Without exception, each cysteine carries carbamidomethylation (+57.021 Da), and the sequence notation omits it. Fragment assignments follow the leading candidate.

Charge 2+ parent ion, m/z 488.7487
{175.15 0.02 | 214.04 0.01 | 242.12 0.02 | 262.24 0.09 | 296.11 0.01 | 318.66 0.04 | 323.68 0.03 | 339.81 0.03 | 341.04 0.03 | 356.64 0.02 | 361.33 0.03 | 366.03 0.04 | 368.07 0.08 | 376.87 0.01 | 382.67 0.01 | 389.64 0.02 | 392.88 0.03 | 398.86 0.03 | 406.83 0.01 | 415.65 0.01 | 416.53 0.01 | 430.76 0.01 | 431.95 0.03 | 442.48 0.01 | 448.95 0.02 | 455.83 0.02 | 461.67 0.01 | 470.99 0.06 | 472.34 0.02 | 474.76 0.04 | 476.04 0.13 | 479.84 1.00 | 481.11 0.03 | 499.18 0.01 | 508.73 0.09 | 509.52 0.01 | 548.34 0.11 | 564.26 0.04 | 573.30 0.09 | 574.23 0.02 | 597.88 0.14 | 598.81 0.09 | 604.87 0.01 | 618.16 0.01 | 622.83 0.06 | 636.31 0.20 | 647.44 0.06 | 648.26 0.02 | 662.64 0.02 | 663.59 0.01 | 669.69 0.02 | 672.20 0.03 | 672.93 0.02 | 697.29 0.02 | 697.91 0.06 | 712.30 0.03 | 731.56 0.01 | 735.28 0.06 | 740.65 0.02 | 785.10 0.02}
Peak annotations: 175.15: y1, 242.12: b2, 262.24: y2, 318.66: y5^2, 361.33: y3, 476.04: y4, 479.84: parent-H2O^2, 636.31: y5, 735.28: y6
Peptide: QLVCDVSR (very high, 99%)
Intensity explained: 49% | Bonds covered: 6 of 7 | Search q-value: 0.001 | Taxon: Trichococcus patagoniensis | Order not fixed by the main ion series: Q1-L2

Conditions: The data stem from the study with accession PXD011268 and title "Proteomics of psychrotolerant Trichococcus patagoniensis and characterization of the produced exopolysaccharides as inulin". The sample analysed here came from Trichococcus patagoniensis. Conditions of this sample: strain: DSM 18806T; material: cells; treatment: growth at 30 °C; extract: French press lysate, in-gel tryptic digest; fraction: gel slice c. Digestion: trypsin. The peptide ions were fragmented by CID; the mass spectrometer was LTQ Orbitrap. Fragments were measured at unit resolution, so match them within 0.5 m/z.